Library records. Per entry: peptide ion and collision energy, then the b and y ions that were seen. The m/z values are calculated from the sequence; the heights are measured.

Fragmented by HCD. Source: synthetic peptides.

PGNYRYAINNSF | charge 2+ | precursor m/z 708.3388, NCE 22
#1 155.081; 4 <b(2)>
#2 166.086; 6 <y(1)>
#3 253.118; 19 <y(2)>
#4 269.124; 5 <b(3)>
#5 367.161; 12 <y(3)>
#6 411.698; 2 <b(7)++>
#7 432.188; 2 <b(4)>
#8 468.240; 2 <b(8)++>
#9 481.204; 20 <y(4)>
#10 525.262; 15 <b(9)++>
#11 574.280; 6 <y(9)++>
#12 582.283; 58 <b(10)++>
#13 588.289; 8 <b(5)>
#14 594.288; 8 <y(5)>
#15 625.799; 100 <b(11)++>
#16 631.302; 1 <y(10)++>
#17 659.812; 1 <y(11)++>
#18 665.325; 2 <y(6)>
#19 751.352; 6 <b(6)>
#20 822.389; 13 <b(7)>
#21 828.389; 2 <y(7)>
#22 935.473; 35 <b(8)>
#23 984.490; 2 <y(8)>
#24 1049.516; 17 <b(9)>
#25 1147.553; 3 <y(9)>
#26 1163.559; 7 <b(10)>
#27 1250.591; 2 <b(11)>
#28 1261.596; 2 <y(10)>
#29 1318.617; 3 <y(11)>

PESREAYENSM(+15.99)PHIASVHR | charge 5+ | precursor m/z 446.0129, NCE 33
#1 156.593; 15 <y(2)++>
#2 175.119; 55 <y(1)>
#3 206.127; 7 <y(3)++>
#4 227.103; 15 <b(2)>
#5 235.622; 4 <b(4)++>
#6 300.143; 11 <b(5)++>
#7 306.175; 20 <y(8)+++>
#8 312.178; 74 <y(2)>
#9 335.661; 23 <b(6)++>
#10 410.233; 49 <y(7)++>
#11 411.246; 22 <y(3)>
#12 417.193; 21 <b(7)++>
#13 458.759; 77 <y(8)++>
#14 481.714; 43 <b(8)++>
#15 498.278; 47 <y(4)>
#16 538.736; 28 <b(9)++>
#17 569.315; 100 <y(5)>
#18 575.793; 11 <y(10)++>
#19 582.252; 17 <b(10)++>
#20 632.814; 16 <y(11)++>
#21 670.315; 25 <b(6)>
#22 682.399; 68 <y(6)>
#23 819.458; 8 <y(7)>
#24 833.379; 19 <b(7)>
#25 916.511; 25 <y(8)>
#26 962.421; 18 <b(8)>

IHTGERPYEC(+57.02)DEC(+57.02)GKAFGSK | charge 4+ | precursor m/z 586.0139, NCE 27
#1 147.113; 3 <y(1)>
#2 251.150; 38 <b(2)>
#3 352.198; 6 <b(3)>
#4 427.713; 8 <y(8)++>
#5 492.234; 8 <y(9)++>
#6 509.272; 6 <y(5)>
#7 663.953; 17 <y(17)+++>
#8 679.793; 4 <b(11)++>
#9 697.635; 100 <y(18)+++>
#10 732.314; 3 <b(19)+++>
#11 743.321; 6 <y(19)+++>
#12 824.330; 3 <b(13)++>
#13 824.343; 3 <y(14)++>

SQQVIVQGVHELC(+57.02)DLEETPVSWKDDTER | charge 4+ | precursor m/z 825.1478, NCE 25
#1 175.119; 7 <y(1)>
#2 216.098; 99 <b(2)>
#3 344.156; 65 <b(3)>
#4 405.209; 11 <y(3)>
#5 443.225; 38 <b(4)>
#6 475.222; 2 <y(7)++>
#7 518.738; 10 <y(8)++>
#8 520.236; 11 <y(4)>
#9 556.309; 10 <b(5)>
#10 616.799; 45 <y(10)++>
#11 635.263; 11 <y(5)>
#12 655.377; 4 <b(6)>
#13 660.627; 2 <y(16)+++>
#14 667.323; 21 <y(11)++>
#15 731.844; 12 <y(12)++>
#16 763.358; 12 <y(6)>
#17 783.436; 2 <b(7)>
#18 787.022; 14 <y(19)+++>
#19 796.365; 15 <y(13)++>
#20 797.388; 7 <b(14)++>
#21 820.045; 6 <y(20)+++>
#22 839.052; 21 <y(21)+++>
#23 852.907; 10 <y(14)++>
#24 853.930; 5 <b(15)++>
#25 881.738; 22 <y(22)+++>
#26 910.421; 10 <y(15)++>
#27 914.761; 67 <y(23)+++>
#28 949.437; 9 <y(7)>
#29 952.455; 100 <y(24)+++>
#30 985.478; 65 <y(25)+++>
#31 990.436; 12 <y(16)++>
#32 1028.164; 49 <y(26)+++>
#33 1036.469; 17 <y(8)>
#34 1046.978; 6 <y(17)++>
#35 1111.500; 8 <y(18)++>
#36 1135.538; 5 <y(9)>
#37 1180.029; 16 <y(19)++>
#38 1229.563; 2 <y(20)++>
#39 1232.591; 39 <y(10)>
#40 1258.074; 11 <y(21)++>
#41 1322.103; 3 <y(22)++>
#42 1333.638; 5 <y(11)>
#43 1371.637; 5 <y(23)++>
#44 1462.681; 4 <y(12)>
#45 1591.724; 2 <y(13)>

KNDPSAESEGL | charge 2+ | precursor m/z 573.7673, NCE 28
#1 132.102; 36 <y(1)>
#2 189.123; 100 <y(2)>
#3 243.145; 3 <b(2)>
#4 318.166; 9 <y(3)>
#5 358.172; 28 <b(3)>
#6 371.672; 3 <b(7)++>
#7 405.198; 21 <y(4)>
#8 415.188; 5 <b(8)++>
#9 455.225; 2 <b(4)>
#10 479.709; 4 <b(9)++>
#11 508.220; 15 <b(10)++>
#12 534.241; 9 <y(5)>
#13 542.257; 13 <b(5)>
#14 605.278; 4 <y(6)>
#15 613.294; 24 <b(6)>
#16 692.310; 1 <y(7)>
#17 742.337; 50 <b(7)>
#18 789.362; 13 <y(8)>
#19 829.369; 22 <b(8)>
#20 904.389; 1 <y(9)>
#21 958.411; 62 <b(9)>
#22 1015.433; 32 <b(10)>

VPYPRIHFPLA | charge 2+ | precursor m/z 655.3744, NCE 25
#1 197.128; 9 <b(2)>
#2 300.192; 80 <y(3)>
#3 360.192; 5 <b(3)>
#4 447.260; 14 <y(4)>
#5 505.782; 23 <b(8)++>
#6 554.309; 22 <b(9)++>
#7 557.314; 8 <y(9)++>
#8 605.840; 72 <y(10)++>
#9 610.851; 52 <b(10)++>
#10 863.489; 27 <b(7)>
#11 950.557; 28 <y(8)>
#12 1010.557; 100 <b(8)>
#13 1113.620; 15 <y(9)>

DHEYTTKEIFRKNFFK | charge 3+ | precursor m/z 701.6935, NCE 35
#1 147.113; 44 <y(1)>
#2 253.093; 100 <b(2)>
#3 294.181; 15 <y(2)>
#4 382.136; 35 <b(3)>
#5 441.250; 4 <y(3)>
#6 545.199; 6 <b(4)>
#7 550.324; 3 <y(8)++>
#8 555.293; 5 <y(4)>
#9 729.417; 5 <y(11)++>
#10 774.894; 3 <b(12)++>
#11 779.941; 11 <y(12)++>
#12 831.915; 2 <b(13)++>
#13 861.472; 13 <y(13)++>
#14 925.994; 12 <y(14)++>
#15 1099.641; 4 <y(8)>
#16 1228.684; 5 <y(9)>

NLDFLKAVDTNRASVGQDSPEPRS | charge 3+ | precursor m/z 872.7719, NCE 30
#1 228.134; 47 <b(2)>
#2 343.161; 39 <b(3)>
#3 359.204; 65 <y(3)>
#4 490.230; 32 <b(4)>
#5 585.299; 7 <y(5)>
#6 603.314; 15 <b(5)>
#7 672.331; 63 <y(6)>
#8 694.370; 2 <b(12)++>
#9 731.409; 2 <b(6)>
#10 750.363; 2 <y(14)++>
#11 787.358; 3 <y(7)>
#12 800.887; 52 <y(15)++>
#13 802.446; 12 <b(7)>
#14 822.939; 2 <b(15)++>
#15 858.401; 29 <y(16)++>
#16 901.514; 4 <b(8)>
#17 907.935; 40 <y(17)++>
#18 943.454; 100 <y(18)++>
#19 972.438; 6 <y(9)>
#20 972.992; 21 <b(18)++>
#21 1007.501; 78 <y(19)++>
#22 1016.541; 12 <b(9)>
#23 1064.043; 33 <y(20)++>
#24 1065.035; 18 <b(20)++>
#25 1071.506; 3 <y(10)>
#26 1129.556; 17 <b(21)++>
#27 1137.577; 18 <y(21)++>
#28 1195.091; 38 <y(22)++>
#29 1229.576; 3 <y(12)>

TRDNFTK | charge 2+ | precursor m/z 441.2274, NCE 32
#1 147.113; 100 <y(1)>
#2 248.160; 19 <y(2)>
#3 258.156; 3 <b(2)>
#4 317.651; 3 <b(5)++>
#5 368.175; 9 <b(6)++>
#6 373.183; 18 <b(3)>
#7 487.226; 55 <b(4)>
#8 509.272; 4 <y(4)>
#9 624.299; 5 <y(5)>
#10 634.294; 49 <b(5)>
#11 735.342; 23 <b(6)>

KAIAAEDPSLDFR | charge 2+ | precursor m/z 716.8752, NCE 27
#1 175.119; 4 <y(1)>
#2 200.139; 9 <b(2)>
#3 313.223; 19 <b(3)>
#4 322.187; 81 <y(2)>
#5 384.261; 23 <b(4)>
#6 437.214; 3 <y(3)>
#7 455.298; 15 <b(5)>
#8 560.767; 1 <y(10)++>
#9 584.340; 13 <b(6)>
#10 617.309; 6 <y(11)++>
#11 637.330; 1 <y(5)>
#12 652.828; 1 <y(12)++>
#13 699.367; 59 <b(7)>
#14 734.383; 100 <y(6)>
#15 849.410; 20 <y(7)>
#16 978.453; 27 <y(8)>
#17 996.536; 1 <b(10)>
#18 1049.490; 39 <y(9)>
#19 1111.563; 41 <b(11)>
#20 1120.527; 46 <y(10)>
#21 1233.611; 22 <y(11)>
#22 1258.631; 3 <b(12)>
#23 1304.648; 17 <y(12)>

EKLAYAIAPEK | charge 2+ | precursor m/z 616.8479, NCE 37
#1 147.113; 13 <y(1)>
#2 258.145; 19 <b(2)>
#3 276.155; 9 <y(2)>
#4 303.168; 2 <b(5)++>
#5 371.229; 19 <b(3)>
#6 373.208; 100 <y(3)>
#7 442.266; 4 <b(4)>
#8 444.245; 40 <y(4)>
#9 488.279; 1 <y(9)++>
#10 552.327; 1 <y(10)++>
#11 557.329; 8 <y(5)>
#12 605.329; 1 <b(5)>
#13 628.366; 11 <y(6)>
#14 676.366; 2 <b(6)>
#15 789.451; 1 <b(7)>
#16 791.430; 12 <y(7)>
#17 860.488; 1 <b(8)>
#18 862.467; 14 <y(8)>
#19 957.540; 1 <b(9)>
#20 975.551; 9 <y(9)>

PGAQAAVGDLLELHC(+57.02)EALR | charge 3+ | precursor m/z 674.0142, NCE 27
#1 155.081; 29 <b(2)>
#2 175.119; 14 <y(1)>
#3 226.119; 42 <b(3)>
#4 288.203; 5 <y(2)>
#5 354.177; 55 <b(4)>
#6 359.240; 9 <y(3)>
#7 393.190; 33 <y(6)++>
#8 425.214; 39 <b(5)>
#9 449.732; 33 <y(7)++>
#10 488.283; 8 <y(4)>
#11 496.251; 28 <b(6)>
#12 514.253; 18 <y(8)++>
#13 570.795; 14 <y(9)++>
#14 595.320; 29 <b(7)>
#15 627.337; 46 <y(10)++>
#16 648.313; 45 <y(5)>
#17 652.341; 4 <b(8)>
#18 684.851; 8 <y(11)++>
#19 686.865; 15 <b(14)++>
#20 713.361; 86 <y(12)++>
#21 762.896; 72 <y(13)++>
#22 766.880; 8 <b(15)++>
#23 767.368; 33 <b(9)>
#24 785.372; 68 <y(6)>
#25 798.414; 99 <y(14)++>
#26 831.401; 4 <b(16)++>
#27 833.933; 100 <y(15)++>
#28 866.920; 5 <b(17)++>
#29 880.452; 34 <b(10)>
#30 897.962; 25 <y(16)++>
#31 898.456; 56 <y(7)>
#32 923.462; 12 <b(18)++>
#33 933.481; 22 <y(17)++>
#34 961.991; 43 <y(18)++>
#35 993.536; 6 <b(11)>
#36 1027.499; 29 <y(8)>
#37 1122.579; 16 <b(12)>
#38 1140.583; 10 <y(9)>
#39 1235.663; 8 <b(13)>
#40 1253.667; 3 <y(10)>
#41 1425.715; 7 <y(12)>

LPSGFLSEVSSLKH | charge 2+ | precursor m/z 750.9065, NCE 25
#1 156.077; 98 <y(1)>
#2 211.144; 12 <b(2)>
#3 284.172; 13 <y(2)>
#4 298.176; 6 <b(3)>
#5 355.198; 5 <b(4)>
#6 397.256; 3 <y(3)>
#7 484.288; 5 <y(4)>
#8 500.277; 1 <y(9)++>
#9 502.266; 18 <b(5)>
#10 571.320; 10 <y(5)>
#11 573.811; 1 <y(10)++>
#12 602.322; 5 <y(11)++>
#13 615.350; 13 <b(6)>
#14 645.838; 17 <y(12)++>
#15 670.388; 8 <y(6)>
#16 673.372; 1 <b(13)++>
#17 694.364; 100 <y(13)++>
#18 702.382; 3 <b(7)>
#19 799.431; 6 <y(7)>
#20 831.425; 6 <b(8)>
#21 886.463; 21 <y(8)>
#22 930.493; 7 <b(9)>
#23 999.547; 14 <y(9)>
#24 1017.525; 3 <b(10)>
#25 1104.557; 4 <b(11)>
#26 1146.615; 4 <y(10)>
#27 1203.637; 5 <y(11)>
#28 1217.641; 12 <b(12)>
#29 1290.669; 14 <y(12)>
#30 1345.736; 19 <b(13)>
#31 1387.722; 2 <y(13)>